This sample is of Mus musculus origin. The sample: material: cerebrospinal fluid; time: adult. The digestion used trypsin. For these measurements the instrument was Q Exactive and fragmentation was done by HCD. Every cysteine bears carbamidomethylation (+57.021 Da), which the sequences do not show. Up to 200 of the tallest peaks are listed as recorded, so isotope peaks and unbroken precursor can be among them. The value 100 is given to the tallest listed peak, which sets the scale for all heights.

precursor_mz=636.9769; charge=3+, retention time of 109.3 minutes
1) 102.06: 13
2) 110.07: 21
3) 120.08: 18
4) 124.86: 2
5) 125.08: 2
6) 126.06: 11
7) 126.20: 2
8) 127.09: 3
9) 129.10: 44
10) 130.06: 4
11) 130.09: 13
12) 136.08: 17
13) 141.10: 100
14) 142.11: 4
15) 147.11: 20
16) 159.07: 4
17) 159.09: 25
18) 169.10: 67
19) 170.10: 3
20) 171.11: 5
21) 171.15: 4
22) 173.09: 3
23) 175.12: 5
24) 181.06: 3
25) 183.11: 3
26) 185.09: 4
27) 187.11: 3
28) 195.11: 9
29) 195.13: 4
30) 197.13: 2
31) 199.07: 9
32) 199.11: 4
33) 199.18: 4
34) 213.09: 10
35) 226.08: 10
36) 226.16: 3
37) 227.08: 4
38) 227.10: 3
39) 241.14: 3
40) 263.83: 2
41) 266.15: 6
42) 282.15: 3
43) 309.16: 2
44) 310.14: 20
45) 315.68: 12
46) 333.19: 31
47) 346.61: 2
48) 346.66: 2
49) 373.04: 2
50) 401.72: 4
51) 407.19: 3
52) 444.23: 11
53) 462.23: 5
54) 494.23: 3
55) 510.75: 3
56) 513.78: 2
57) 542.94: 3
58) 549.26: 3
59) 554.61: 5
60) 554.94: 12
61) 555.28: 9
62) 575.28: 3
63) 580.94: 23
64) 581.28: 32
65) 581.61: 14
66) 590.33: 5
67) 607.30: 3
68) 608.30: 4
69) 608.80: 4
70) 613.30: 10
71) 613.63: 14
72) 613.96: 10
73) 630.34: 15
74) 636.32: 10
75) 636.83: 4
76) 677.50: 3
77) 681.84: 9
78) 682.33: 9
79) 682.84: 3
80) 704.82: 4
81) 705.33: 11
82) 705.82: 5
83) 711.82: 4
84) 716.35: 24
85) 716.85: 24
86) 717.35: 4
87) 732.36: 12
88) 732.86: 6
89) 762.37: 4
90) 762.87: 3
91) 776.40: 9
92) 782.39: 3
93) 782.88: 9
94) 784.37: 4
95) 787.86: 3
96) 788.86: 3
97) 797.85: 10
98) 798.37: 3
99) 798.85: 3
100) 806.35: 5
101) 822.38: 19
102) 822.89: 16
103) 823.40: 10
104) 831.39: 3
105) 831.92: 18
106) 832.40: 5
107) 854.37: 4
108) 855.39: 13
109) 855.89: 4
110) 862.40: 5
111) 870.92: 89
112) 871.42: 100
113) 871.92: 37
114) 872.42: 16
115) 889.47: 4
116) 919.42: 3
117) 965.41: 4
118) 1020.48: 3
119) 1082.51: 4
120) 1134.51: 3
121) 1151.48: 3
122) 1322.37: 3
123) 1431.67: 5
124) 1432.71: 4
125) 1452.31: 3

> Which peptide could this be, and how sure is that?
APPPDPSLDNEWKEWK - confident, 98%

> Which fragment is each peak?
102.06 is imm E; 129.10 is y1-H2O; 130.09 is y1-NH3; 141.10 is a2; 142.11 is a2 13C; 147.11 is y1; 159.09 is imm W; 169.10 is b2; 170.10 is b2 13C; 185.09 is internal-PS; 195.11 is internal-PP; 213.09 is internal-PD; 266.15 is b3; 310.14 is internal-PPD; 333.19 is y2; 407.19 is internal-PPPD; 444.23 is y3-H2O; 462.23 is y3; 575.28 is b6; 580.94 is y14^3; 581.28 is y14^3 13C; 581.61 is y14^3 13C2; 590.33 is y4; 613.30 is y15^3; 613.63 is y15^3 13C; 613.96 is y15^3 13C2; 716.35 is y11^2; 716.85 is y11^2 13C; 717.35 is y11^2 13C2; 776.40 is y5; 822.38 is y13^2; 862.40 is y14-NH3^2; 870.92 is y14^2; 871.42 is y14^2 13C; 871.92 is y14^2 13C2; 872.42 is y14^2 13C3; 919.42 is y15^2; 1134.51 is y8; 1431.67 is y11